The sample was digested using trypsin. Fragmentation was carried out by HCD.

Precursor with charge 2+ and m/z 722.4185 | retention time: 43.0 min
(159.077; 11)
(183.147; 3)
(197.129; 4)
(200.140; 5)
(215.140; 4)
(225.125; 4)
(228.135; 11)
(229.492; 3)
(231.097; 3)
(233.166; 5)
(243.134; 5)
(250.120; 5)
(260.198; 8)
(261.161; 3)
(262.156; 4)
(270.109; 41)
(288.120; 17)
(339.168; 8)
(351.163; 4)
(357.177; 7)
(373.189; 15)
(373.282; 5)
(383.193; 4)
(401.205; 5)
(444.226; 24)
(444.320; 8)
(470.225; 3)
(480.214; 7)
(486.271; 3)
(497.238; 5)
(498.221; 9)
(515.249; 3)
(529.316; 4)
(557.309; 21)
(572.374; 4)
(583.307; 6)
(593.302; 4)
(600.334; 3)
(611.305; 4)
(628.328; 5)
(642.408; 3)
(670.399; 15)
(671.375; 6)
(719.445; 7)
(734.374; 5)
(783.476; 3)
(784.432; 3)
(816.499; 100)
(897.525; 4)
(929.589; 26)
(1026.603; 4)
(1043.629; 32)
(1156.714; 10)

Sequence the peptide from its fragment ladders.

The precursor ion at m/z 722.4185 carries charge 2+, so its neutral mass is 1442.822 Da.

Reading the y ions from the C-terminus, with water plus a proton (19.018) as the start:
y2 260.198: +241.180 = a gap that may be K + L/I (this step gives no order)
y3 373.282: +113.084 = L/I
y4 444.320: +71.038 = A
y5 572.374: +128.054 = Q
y6 719.445: +147.071 = F
y7 816.499: +97.054 = P
y8 929.589: +113.090 = L/I
y9 1043.629: +114.040 = N
y10 1156.714: +113.085 = L/I
Between the last y ion and the whole peptide (MH+): 287.12 = a gap that may be T + W (this step gives no order)

b series from the N-terminal end, starting value H+ (1.007):
b2 159.077: +158.070 = a gap that may be A + S, or G + T (this step gives no order)
b3 288.120: +129.043 = E
b4 401.205: +113.085 = L/I
b5 515.249: +114.044 = N
b6 628.328: +113.079 = L/I

Partial sequence: <gap 158.070>ELNLPFQAL<gap 241.180>. Any L could be I.

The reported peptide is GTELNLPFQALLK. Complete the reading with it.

- GT: calculated 158.069, observed 158.070
- LK: calculated 241.179, observed 241.180
Calculated mass 1442.813 Da; observed 1442.822 Da.

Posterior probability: 99%
Marked peaks: [(159.077, "b2"), (200.140, "LN-CO internal"), (215.140, "EL-CO internal"), (225.125, "EL-H2O internal"), (228.135, "LN internal"), (231.097, "TE internal"), (243.134, "EL internal"), (260.198, "y2"), (270.109, "b3-H2O"), (288.120, "b3"), (339.168, "ELN-H2O internal"), (357.177, "ELN internal"), (373.189, "PFQ internal"), (373.282, "y3"), (383.193, "b4-H2O"), (401.205, "b4"), (444.226, "PFQA internal"), (444.320, "y4"), (486.271, "LPFQ internal"), (497.238, "b5-H2O"), (498.221, "b5-NH3"), (515.249, "b5"), (557.309, "PFQAL internal"), (572.374, "y5"), (600.334, "a6"), (611.305, "b6-NH3"), (628.328, "b6"), (670.399, "PFQALL internal"), (719.445, "y6"), (816.499, "y7"), (929.589, "y8"), (1026.603, "y9-NH3"), (1043.629, "y9"), (1156.714, "y10")]